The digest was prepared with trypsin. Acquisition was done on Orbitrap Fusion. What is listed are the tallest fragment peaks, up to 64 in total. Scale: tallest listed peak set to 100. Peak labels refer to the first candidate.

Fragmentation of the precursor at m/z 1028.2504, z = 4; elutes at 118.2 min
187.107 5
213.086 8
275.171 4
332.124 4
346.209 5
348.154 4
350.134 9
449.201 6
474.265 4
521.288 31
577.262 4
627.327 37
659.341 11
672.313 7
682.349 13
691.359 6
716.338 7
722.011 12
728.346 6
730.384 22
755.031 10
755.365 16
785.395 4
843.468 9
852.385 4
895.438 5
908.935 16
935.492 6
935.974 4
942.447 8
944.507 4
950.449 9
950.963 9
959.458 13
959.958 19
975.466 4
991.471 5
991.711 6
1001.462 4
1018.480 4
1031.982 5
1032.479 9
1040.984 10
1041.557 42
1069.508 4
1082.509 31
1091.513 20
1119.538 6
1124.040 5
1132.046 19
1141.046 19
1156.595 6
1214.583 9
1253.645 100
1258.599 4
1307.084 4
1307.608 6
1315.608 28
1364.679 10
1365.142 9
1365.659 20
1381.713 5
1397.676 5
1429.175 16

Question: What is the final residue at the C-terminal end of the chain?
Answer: Lysine, i.e. K.

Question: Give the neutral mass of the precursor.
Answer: With 1.00728 as the proton mass, (m/z − 1.00728) × 4 = 4108.972 Da.

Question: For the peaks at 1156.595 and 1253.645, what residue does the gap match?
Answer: A gap of 97.050 fits proline (P), residue mass 97.053.

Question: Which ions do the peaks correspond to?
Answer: 275.171 is y3 +GAK, 346.209 is y4 +A, 474.265 is y5 +Q, 659.341 is y7 +NA, 730.384 is y8 +A, 843.468 is y9 +L, 944.507 is y10 +T, 1041.557 is y11 +P, 521.288 is y11++, 1156.595 is y12 +D, 1253.645 is y13 +P, 627.327 is y13++, 1381.713 is y14 +Q, 691.359 is y14++, 672.313 is b6, 785.395 is b7 +I, 1001.462 is b9 +TD, 852.385 is b15++, 908.935 is b16++ +L, 959.458 is b17++ +T, 1040.984 is b18++ +Y, 1091.513 is b19++ +T, 1141.046 is b20++ +V, 1214.583 is b21++ +F, 1315.608 is b23++ +SD, 1365.142 is b24++ +V, 1429.175 is b25++ +Q, 1364.679 is y14-NH3, 682.349 is y14-H2O++, 950.449 is b17-H2O++, 1031.982 is b18-H2O++, 1032.479 is b18-NH3++, 1082.509 is b19-H2O++, 1132.046 is b20-H2O++, 1307.084 is b23-NH3++, 213.086 is internal PD, 332.124 is internal FSD-H2O, 350.134 is internal FSD, 449.201 is internal VFSD, 959.958 is b17++ M+1

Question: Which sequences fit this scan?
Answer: NGYTHVITDRLNDM[Oxidation]GLTYTVFSDVQPDPTLANAQAGAK, confident

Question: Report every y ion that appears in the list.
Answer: y3, y4, y5, y7, y8, y9, y10, y11, y12, y13 and y14.